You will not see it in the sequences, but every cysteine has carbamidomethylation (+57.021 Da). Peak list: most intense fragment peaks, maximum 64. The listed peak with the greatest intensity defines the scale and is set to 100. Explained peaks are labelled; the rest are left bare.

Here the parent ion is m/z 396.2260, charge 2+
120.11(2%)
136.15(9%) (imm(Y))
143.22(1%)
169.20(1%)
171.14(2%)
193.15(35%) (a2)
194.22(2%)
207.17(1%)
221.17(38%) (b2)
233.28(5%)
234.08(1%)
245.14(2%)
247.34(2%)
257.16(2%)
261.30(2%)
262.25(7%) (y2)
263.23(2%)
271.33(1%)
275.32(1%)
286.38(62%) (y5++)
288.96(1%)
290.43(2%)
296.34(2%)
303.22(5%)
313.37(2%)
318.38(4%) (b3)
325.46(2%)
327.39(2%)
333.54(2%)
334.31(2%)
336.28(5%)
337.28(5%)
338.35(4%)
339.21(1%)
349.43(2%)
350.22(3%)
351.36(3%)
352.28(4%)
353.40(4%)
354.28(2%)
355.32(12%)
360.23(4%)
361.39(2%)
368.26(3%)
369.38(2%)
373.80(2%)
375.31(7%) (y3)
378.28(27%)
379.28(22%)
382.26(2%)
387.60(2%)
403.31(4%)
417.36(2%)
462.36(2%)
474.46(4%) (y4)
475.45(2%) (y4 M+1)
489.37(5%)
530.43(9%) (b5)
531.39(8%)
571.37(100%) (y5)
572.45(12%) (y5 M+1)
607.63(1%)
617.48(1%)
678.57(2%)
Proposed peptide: GYPVLSR
How sure: very likely
Alternative assignments: n/a
Modified residues: none
Error: +4.7 ppm
Measured neutral mass: 790.437 Da
Residues whose order the peaks leave open: G1-Y2, S6-R7

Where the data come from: Origin (species): Bombyx mori. Sample details: strain: BmN4; material: cell lysate; extract: anti-Ago3 immunoprecipitate. enzyme=trypsin. Measured on LTQ Orbitrap Velos (CID). Fragment masses are of low resolution, good to about 0.5 m/z.